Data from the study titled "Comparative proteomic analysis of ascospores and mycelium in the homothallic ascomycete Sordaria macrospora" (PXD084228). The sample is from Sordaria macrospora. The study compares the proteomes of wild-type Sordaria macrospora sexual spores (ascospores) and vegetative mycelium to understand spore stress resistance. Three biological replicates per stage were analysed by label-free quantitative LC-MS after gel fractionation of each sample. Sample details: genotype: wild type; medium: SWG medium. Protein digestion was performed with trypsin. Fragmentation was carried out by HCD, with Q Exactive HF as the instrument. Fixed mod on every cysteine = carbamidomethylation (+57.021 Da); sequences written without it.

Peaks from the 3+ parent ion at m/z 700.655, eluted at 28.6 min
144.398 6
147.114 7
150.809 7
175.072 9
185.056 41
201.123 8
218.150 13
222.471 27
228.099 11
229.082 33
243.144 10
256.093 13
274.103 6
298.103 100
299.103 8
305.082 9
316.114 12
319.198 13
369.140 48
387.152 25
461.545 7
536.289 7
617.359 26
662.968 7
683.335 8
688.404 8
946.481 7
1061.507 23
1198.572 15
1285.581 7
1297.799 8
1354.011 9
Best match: (ac)-ADSAADIESHDGNSAGLQTAK
ID confidence: high, 99%
Intensity explained: 68%
Species: Sordaria macrospora
Neutral mass: 2098.943 Da
Residues whose order the peaks leave open: A5-S9, G12-S14, G16-Q18
Labelled peaks: {"147.114": "y1", "201.123": "y2-NH3", "218.150": "y2", "229.082": "b2", "256.093": "internal DSA-H2O", "274.103": "internal DSA", "298.103": "b3-H2O", "316.114": "b3", "319.198": "y3", "369.140": "b4-H2O", "387.152": "b4", "617.359": "y6", "662.968": "y20+++", "688.404": "y7", "946.481": "y10", "1061.507": "y11", "1198.572": "y12"}